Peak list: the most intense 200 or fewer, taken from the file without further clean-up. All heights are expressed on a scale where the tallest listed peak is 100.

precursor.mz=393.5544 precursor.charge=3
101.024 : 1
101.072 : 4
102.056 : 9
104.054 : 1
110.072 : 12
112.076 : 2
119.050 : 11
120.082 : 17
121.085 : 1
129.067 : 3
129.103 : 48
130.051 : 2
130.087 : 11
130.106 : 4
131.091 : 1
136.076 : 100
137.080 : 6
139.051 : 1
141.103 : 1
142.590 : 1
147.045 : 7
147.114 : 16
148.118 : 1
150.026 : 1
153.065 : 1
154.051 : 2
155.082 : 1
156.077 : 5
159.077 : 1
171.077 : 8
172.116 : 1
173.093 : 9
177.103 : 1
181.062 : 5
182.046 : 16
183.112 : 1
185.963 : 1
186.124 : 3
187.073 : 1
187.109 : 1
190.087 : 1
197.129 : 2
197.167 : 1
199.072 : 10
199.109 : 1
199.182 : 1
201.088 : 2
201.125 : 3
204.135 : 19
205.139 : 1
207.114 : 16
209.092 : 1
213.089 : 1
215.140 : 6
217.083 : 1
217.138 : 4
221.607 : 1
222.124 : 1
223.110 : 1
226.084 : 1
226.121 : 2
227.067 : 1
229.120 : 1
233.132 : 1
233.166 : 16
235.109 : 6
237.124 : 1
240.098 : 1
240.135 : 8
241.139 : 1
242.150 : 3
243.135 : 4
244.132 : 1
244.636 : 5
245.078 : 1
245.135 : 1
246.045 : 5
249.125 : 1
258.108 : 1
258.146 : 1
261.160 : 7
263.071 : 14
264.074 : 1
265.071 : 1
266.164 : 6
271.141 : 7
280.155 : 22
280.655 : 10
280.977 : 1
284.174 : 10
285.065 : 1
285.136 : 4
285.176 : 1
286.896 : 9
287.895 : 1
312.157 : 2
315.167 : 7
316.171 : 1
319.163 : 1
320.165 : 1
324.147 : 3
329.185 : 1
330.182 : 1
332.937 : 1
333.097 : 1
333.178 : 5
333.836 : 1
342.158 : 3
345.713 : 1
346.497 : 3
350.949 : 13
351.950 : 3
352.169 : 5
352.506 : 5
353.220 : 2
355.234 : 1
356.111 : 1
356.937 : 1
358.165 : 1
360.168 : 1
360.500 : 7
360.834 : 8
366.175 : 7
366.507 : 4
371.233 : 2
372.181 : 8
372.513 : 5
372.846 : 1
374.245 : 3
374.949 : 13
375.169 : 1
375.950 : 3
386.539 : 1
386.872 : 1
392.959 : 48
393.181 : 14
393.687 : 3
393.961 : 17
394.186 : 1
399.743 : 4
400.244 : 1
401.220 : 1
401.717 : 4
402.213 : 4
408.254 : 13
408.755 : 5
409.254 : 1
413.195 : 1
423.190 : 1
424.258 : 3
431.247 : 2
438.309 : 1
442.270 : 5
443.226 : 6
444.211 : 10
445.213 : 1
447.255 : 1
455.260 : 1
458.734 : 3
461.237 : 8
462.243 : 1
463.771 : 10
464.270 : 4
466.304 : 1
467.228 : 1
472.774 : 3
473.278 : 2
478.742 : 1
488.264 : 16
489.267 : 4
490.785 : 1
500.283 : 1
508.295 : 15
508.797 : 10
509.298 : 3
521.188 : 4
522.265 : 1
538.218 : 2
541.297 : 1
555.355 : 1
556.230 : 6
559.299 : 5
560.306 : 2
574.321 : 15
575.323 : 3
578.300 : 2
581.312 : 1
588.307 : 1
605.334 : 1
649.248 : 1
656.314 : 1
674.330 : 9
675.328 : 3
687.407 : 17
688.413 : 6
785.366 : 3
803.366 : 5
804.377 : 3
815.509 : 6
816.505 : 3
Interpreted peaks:
y1	147.114
y2	204.135
y3	333.178
y4	461.237
y5	574.321
y6	687.407
y7	815.509
y7^2+	408.254
y8^2+	472.774
y9^2+	508.295
b2	235.109
b5	605.334
b8^2+	488.264
y1-H2O	129.103
y1-NH3	130.087
y2-H2O	186.124
y2-NH3	187.109
y3-H2O	315.167
y4-H2O	443.226
y4-NH3	444.211
y7-NH3^2+	399.743
y8-H2O^2+	463.771
b5-NH3	588.307
a2	207.114
internal AEK	329.185
internal EKL-H2O	353.220
internal LIQ	355.234
internal EKL	371.233
internal AEKL	442.270
Imm-Q	101.072
Imm-E	102.056
Imm-Y	136.076
y1-H2O M+1	130.106
y1-NH3 M+1	131.091
Imm-Y M+1	137.080
y1 M+1	148.118
y2 M+1	205.139
y3-H2O M+1	316.171
y7-NH3^2+ M+1	400.244
y7^2+ M+1	408.755
y7^2+ M+2	409.254
y4-NH3 M+1	445.213
y4 M+1	462.243
y8-H2O^2+ M+1	464.270
y8^2+ M+1	473.278
y9^2+ M+1	508.797
y9^2+ M+2	509.298
y5 M+1	575.323
y6 M+1	688.413
y7 M+1	816.505
Putative peptide: YAEKLIQEGK (confident)
Mass error: +6.0 ppm; Matched intensity: 43%; Backbone bonds with an ion: 9 of 9; From protein: Bifunctional glutamate/proline--tRNA ligase (EPRS1, P07814); Location: 279-288; Residues whose order the peaks leave open: none

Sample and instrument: The sample under study is from Homo sapiens. Conditions of this sample: material: colorectal tissue, microdissected cells (FFPE); clinical group: adenoma. Digest: trypsin. Fragmentation: HCD.